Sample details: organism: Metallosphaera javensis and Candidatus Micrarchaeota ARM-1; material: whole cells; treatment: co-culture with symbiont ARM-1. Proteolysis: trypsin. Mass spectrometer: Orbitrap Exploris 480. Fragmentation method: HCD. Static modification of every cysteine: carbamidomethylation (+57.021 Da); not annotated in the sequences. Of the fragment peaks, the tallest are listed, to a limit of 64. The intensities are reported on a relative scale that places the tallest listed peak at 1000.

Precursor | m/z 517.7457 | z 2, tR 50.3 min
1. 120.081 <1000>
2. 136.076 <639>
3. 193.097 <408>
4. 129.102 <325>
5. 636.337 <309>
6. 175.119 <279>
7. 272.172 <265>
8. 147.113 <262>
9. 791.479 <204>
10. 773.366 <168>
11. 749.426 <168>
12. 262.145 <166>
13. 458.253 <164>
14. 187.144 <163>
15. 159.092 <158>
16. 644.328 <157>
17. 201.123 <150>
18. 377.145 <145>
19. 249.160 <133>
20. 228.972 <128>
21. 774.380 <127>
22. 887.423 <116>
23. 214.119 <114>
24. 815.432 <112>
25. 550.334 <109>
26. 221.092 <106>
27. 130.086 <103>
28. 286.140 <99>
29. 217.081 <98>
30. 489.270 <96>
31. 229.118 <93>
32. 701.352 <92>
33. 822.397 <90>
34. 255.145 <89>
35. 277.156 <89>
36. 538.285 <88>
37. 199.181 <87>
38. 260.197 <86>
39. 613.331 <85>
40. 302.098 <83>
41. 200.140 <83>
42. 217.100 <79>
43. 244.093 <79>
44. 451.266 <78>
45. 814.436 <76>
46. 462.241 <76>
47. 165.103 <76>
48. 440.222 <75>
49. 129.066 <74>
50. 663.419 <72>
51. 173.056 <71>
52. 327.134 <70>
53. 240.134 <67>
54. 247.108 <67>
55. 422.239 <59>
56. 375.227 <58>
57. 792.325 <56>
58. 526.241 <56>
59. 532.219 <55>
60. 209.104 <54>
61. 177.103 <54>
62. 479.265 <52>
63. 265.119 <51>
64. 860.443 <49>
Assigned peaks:
  175.119 y1
  272.172 y2
  458.253 y3
  644.328 y4
  773.366 y5
  887.423 y6
  255.145 y2-NH3
  120.081 Imm-F
  159.092 Imm-W
Proposed sequence: FNEWWPR
Est. probability: 0.99
Modified residues: none; Theoretical neutral mass: 1033.4770 Da; Precursor mass error: -0.1 ppm; Intensity explained: 27%; Bonds covered: 6 of 6; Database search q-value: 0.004